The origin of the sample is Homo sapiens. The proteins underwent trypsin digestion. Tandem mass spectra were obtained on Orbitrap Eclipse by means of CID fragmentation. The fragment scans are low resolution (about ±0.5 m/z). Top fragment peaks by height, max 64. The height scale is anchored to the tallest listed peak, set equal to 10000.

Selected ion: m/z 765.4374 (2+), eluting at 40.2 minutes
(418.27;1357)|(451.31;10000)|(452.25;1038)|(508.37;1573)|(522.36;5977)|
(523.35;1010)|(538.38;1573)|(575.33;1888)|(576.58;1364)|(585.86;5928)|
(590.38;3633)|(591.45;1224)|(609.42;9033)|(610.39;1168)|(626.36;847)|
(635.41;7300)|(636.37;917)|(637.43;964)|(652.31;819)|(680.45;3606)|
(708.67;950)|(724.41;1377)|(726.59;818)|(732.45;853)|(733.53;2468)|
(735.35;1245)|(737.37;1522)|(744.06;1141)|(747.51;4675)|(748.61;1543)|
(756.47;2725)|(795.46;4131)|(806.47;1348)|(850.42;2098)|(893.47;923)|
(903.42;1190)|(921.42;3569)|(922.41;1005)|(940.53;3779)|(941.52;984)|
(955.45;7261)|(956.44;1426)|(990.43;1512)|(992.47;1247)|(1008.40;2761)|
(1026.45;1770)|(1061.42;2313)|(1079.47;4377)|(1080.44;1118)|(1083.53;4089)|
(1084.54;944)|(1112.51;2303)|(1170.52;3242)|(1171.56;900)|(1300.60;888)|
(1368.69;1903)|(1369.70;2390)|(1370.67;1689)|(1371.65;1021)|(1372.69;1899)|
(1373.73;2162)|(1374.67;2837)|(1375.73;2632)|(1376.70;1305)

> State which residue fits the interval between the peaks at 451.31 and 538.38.
Gap: 87.07 | Match: serine (S) | Residue mass: 87.03

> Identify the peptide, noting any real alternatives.
(+304.21)-LGDSESVSK(+304.21)
Confidence: near certain

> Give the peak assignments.
451.31: y1
1079.47: b8
940.53: y6
590.38: b3
756.47: precursor-H2O++
1112.51: y8
538.38: y2
724.41: y4
418.27: b1
806.47: b5
992.47: b7
591.45: b3 iso1
1080.44: b8 iso1
452.25: y1 iso1
941.52: y6 iso1
637.43: y3
893.47: b6